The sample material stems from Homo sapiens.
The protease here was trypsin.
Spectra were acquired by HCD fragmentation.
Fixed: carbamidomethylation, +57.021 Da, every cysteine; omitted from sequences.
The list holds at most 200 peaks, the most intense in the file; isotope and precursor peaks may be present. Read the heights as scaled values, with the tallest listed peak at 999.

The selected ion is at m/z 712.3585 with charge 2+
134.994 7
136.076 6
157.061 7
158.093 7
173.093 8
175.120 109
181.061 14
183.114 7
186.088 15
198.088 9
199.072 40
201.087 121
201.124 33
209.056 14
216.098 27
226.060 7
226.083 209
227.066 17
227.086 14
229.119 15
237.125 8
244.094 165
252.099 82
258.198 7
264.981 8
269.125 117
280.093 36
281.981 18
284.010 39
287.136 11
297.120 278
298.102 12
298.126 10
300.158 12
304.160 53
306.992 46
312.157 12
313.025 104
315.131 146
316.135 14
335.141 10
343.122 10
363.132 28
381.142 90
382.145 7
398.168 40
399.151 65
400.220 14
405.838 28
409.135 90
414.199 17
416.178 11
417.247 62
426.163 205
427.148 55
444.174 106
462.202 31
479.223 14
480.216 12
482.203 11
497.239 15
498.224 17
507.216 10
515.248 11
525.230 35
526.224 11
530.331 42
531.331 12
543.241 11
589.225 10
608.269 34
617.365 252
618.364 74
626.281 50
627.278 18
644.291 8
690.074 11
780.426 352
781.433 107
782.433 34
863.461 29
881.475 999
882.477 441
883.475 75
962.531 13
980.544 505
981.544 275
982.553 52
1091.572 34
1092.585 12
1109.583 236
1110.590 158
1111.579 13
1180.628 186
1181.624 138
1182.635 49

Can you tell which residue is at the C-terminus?
It is arginine (R).

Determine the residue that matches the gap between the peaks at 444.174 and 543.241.
The spacing comes out at 99.067. That corresponds to valine (V), residue mass 99.068.

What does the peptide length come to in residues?
Number of residues: 12.

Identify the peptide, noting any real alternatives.
ENAEVTYSLLER, probability 99%

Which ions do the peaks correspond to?
  175.120 y1
  304.160 y2
  417.247 y3
  530.331 y4
  617.365 y5
  780.426 y6
  881.475 y7
  980.544 y8
  1109.583 y9
  1180.628 y10
  244.094 b2
  315.131 b3
  444.174 b4
  543.241 b5
  644.291 b6
  158.093 y1-NH3
  400.220 y3-NH3
  863.461 y7-H2O
  962.531 y8-H2O
  1091.572 y9-H2O
  226.083 b2-H2O
  227.066 b2-NH3
  297.120 b3-H2O
  298.102 b3-NH3
  426.163 b4-H2O
  427.148 b4-NH3
  525.230 b5-H2O
  626.281 b6-H2O
  216.098 a2
  287.136 a3
  416.178 a4
  515.248 a5
  173.093 internal AE-CO
  183.114 internal VT-H2O
  186.088 internal NA
  201.087 internal AE
  201.124 internal VT
  229.119 internal EV
  300.158 internal AEV
  414.199 internal NAEV
  136.076 immonium Y
  227.086 b2-H2O 13C
  298.126 b3-H2O 13C
  316.135 b3 13C
  531.331 y4 13C
  618.364 y5 13C
  781.433 y6 13C
  782.433 y6 13C2
  882.477 y7 13C
  883.475 y7 13C2
  981.544 y8 13C
  982.553 y8 13C2
  1092.585 y9-H2O 13C
  1110.590 y9 13C
  1181.624 y10 13C
  1182.635 y10 13C2

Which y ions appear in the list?
y1, y2, y3, y4, y5, y6, y7, y8, y9 and y10.

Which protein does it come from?
Protocadherin alpha-C2 (PCDHAC2, Q9Y5I4), residues 500 to 511.

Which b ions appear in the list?
b2, b3, b4, b5 and b6.